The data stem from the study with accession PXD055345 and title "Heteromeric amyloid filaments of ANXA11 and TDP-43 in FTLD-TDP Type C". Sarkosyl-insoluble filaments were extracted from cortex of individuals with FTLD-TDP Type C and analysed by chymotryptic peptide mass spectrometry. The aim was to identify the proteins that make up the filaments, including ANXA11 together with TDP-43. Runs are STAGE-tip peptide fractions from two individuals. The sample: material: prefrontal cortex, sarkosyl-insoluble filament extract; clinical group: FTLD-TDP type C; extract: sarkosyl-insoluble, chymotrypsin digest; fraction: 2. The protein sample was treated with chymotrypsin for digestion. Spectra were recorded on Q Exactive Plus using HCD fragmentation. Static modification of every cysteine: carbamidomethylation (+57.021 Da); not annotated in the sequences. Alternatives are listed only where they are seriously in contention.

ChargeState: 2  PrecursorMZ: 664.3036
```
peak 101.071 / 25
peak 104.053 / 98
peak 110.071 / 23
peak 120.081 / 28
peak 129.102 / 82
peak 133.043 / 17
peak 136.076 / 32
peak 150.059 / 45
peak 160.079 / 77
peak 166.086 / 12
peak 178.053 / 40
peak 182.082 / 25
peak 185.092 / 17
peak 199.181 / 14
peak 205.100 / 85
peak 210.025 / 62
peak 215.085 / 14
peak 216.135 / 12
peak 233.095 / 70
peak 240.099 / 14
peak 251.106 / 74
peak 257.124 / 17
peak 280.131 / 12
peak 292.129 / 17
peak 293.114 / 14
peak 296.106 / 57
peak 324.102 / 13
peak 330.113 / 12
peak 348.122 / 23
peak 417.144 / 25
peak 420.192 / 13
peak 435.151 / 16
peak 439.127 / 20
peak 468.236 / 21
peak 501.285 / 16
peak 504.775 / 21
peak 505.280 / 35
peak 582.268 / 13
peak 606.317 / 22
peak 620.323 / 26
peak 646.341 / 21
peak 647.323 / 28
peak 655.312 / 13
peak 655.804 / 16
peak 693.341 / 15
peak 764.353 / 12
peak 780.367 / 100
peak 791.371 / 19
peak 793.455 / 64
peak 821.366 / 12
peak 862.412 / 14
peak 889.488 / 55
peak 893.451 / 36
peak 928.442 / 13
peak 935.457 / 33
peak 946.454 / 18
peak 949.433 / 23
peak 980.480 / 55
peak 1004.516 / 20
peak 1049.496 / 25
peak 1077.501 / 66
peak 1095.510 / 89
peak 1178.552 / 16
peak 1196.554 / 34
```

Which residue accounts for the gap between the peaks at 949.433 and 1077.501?
The gap amounts to 128.068; the matching residue is glutamine (Q) at residue mass 128.059.

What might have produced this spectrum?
{"MTDSISRASQTM": "99%"}

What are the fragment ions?
m/z 150.059: y1
m/z 251.106: y2
m/z 693.341: y6
m/z 780.367: y7
m/z 893.451: y8
m/z 980.480: y9
m/z 1095.510: y10
m/z 1196.554: y11
m/z 233.095: b2
m/z 348.122: b3
m/z 435.151: b4
m/z 791.371: b7
m/z 862.412: b8
m/z 949.433: b9
m/z 1077.501: b10
m/z 1178.552: b11
m/z 215.085: b2-H2O
m/z 330.113: b3-H2O
m/z 417.144: b4-H2O
m/z 205.100: a2
m/z 101.071: imm(Q)
m/z 104.053: imm(M)